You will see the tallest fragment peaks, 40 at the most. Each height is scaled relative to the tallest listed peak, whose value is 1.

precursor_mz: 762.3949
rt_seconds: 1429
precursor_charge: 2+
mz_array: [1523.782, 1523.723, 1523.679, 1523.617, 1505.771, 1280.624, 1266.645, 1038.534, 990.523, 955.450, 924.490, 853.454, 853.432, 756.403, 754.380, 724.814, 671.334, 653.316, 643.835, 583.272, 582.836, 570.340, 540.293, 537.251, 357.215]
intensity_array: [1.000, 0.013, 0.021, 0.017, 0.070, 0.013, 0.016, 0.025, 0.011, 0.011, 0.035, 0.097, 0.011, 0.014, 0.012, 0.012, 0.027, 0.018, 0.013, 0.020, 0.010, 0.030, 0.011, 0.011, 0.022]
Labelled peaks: 570.340: y(5) | 756.403: y(7) +AD | 853.454: y(8) +P | 924.490: y(9) +A | 1038.534: y(10) +N | 1266.645: y(12) +VE | 357.215: b(3) +EKV | 671.334: b(6) +ENA | 583.272: b(5)-NH3 | 1523.782: prec
Assignment: EKVENAPADAPNIR (99%)
Elemental formula: C64H106N20O23 | Theoretical neutral mass: 1522.7740 Da | Precursor error: +0.8 ppm | Matched intensity: 83% | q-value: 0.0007 | Protein: DUF4377 domain-containing protein (D1632_13640, A0A3M7LC77) | Residues: 46-59 | Protein's organism: Chryseobacterium nematophagum | Observed mass: 1522.775 Da | Residues the ladder does not order: E1-K2, A8-D9, A10-R14

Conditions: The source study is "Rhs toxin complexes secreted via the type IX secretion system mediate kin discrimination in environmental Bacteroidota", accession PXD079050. Sample origin: Chryseobacterium nematophagum. The sample: material: culture supernatant (secreted proteins); genotype: wild type; time: overnight culture; extract: TCA precipitation. The protein sample was treated with trypsin for digestion. The instrument in this experiment was timsTOF HT.